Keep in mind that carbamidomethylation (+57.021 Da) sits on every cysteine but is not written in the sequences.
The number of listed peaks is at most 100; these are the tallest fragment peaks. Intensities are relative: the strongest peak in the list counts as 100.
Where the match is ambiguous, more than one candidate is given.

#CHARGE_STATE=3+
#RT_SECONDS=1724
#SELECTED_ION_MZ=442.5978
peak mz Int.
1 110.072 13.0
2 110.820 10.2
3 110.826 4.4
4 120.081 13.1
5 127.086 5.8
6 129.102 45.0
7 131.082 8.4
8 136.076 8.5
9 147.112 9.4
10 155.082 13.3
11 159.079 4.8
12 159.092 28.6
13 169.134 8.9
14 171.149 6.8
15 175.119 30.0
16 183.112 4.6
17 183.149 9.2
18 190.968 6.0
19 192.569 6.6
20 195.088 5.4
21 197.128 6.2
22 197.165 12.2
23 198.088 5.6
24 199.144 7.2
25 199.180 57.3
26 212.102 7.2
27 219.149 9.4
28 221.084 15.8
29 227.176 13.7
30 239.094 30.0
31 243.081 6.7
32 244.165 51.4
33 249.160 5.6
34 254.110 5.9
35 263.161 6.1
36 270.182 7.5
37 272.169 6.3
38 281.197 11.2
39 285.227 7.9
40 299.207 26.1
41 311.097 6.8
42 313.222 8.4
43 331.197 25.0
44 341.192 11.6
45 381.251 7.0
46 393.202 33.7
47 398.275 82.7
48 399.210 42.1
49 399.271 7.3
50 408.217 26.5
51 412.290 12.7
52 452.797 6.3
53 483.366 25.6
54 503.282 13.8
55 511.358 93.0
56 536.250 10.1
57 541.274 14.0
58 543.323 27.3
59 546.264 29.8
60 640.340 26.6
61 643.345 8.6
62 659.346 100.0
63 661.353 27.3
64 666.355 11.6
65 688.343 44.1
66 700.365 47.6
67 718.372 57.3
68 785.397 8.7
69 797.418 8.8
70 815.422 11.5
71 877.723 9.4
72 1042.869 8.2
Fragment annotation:
147.11	y(1)+
244.17	y(2)+
331.20	y(3)+
503.28	y(5)+
661.35	y(7)+
718.37	y(8)+
815.42	y(9)+
408.22	y(9)++
299.21	b(3)+
398.28	b(4)+
511.36	b(5)+
129.10	y(1)-H2O+
643.35	y(7)-H2O+
700.37	y(8)-H2O+
797.42	y(9)-H2O+
399.21	y(9)-H2O++
183.11	b(2)-NH3+
281.20	b(3)-H2O+
381.25	b(4)-NH3+
483.37	a(5)+
212.10	int PGG
270.18	int AVV
Interpretation: KAVVLPGGTATSPK - 99%
Chemical formula: C59H104N16O18; Precursor error: +0.1 ppm; Share of listed intensity explained: 46%; Bond coverage: 9 of 13; From protein: Zinc finger protein 687 (ZNF687, Q8N1G0); Residues: 422-435; Measured neutral mass: 1324.772 Da

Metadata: Source species: Homo sapiens. Digested with trypsin. The fragmentation method was HCD.